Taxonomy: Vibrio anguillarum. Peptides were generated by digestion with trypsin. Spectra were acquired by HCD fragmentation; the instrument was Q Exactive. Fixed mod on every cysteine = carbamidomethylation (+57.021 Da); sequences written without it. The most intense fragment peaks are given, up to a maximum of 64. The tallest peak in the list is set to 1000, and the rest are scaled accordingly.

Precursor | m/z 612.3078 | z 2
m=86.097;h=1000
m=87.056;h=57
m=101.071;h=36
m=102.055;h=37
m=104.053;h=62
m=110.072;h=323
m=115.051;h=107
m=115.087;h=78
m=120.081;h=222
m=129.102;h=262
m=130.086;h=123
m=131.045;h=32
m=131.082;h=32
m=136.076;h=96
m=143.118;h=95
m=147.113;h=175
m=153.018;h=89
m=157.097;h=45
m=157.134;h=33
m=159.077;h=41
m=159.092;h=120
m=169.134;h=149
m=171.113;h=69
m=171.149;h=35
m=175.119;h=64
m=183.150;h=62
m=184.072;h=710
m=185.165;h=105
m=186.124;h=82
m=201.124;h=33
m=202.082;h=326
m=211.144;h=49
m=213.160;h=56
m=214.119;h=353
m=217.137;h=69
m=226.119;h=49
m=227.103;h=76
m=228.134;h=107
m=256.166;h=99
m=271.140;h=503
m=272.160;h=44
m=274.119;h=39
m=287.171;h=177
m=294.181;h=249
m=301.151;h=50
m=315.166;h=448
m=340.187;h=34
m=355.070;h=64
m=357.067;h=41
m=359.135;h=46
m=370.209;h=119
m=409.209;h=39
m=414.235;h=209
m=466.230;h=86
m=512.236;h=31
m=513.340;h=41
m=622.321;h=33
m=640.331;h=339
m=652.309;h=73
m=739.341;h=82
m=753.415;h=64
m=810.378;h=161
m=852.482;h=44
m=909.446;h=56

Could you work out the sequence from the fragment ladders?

The precursor ion at m/z 612.3078 carries charge 2+, so its neutral mass is 1222.601 Da.

y series, C-terminal end first, starting from the mass of water plus a proton (19.018):
y1 147.113: +128.095 = K
y2 294.181: +147.068 = F
y3 409.209: +115.028 = D
y4 466.230: +57.021 = G
y5 652.309: +186.079 = W
y6 739.341: +87.032 = S
y7 810.378: +71.037 = A
y8 909.446: +99.068 = V
Last y ion to MH+: 314.16 = perhaps K + W (order unknown)

With a proton (1.007) as the starting point, the b ladder from the N-terminus reads:
b1 131.045: +130.038 = S with the terminal +43.01
b2 202.082: +71.037 = A
b3 315.166: +113.084 = L/I
b4 414.235: +99.069 = V

So the match is [Carbamyl]-SALVASWGDFK, and its mass works out to 1222.598 Da. Caveat: nothing in these steps tells L from I.

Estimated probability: 90%
Labelled peaks: 86.097: immonium L/I | 120.081: immonium F | 129.102: y1-H2O | 130.086: y1-NH3 | 131.045: b1 | 131.082: internal-AS-CO | 143.118: internal-VA-CO | 147.113: y1 | 159.077: internal-AS | 159.092: immonium W | 171.113: internal-VA | 184.072: b2-H2O | 185.165: internal-LV-CO | 202.082: b2 | 213.160: internal-LV | 274.119: internal-SW | 287.171: a3 | 294.181: y2 | 315.166: b3 | 359.135: internal-WGD | 409.209: y3 | 414.235: b4 | 466.230: y4 | 652.309: y5 | 739.341: y6 | 810.378: y7 | 909.446: y8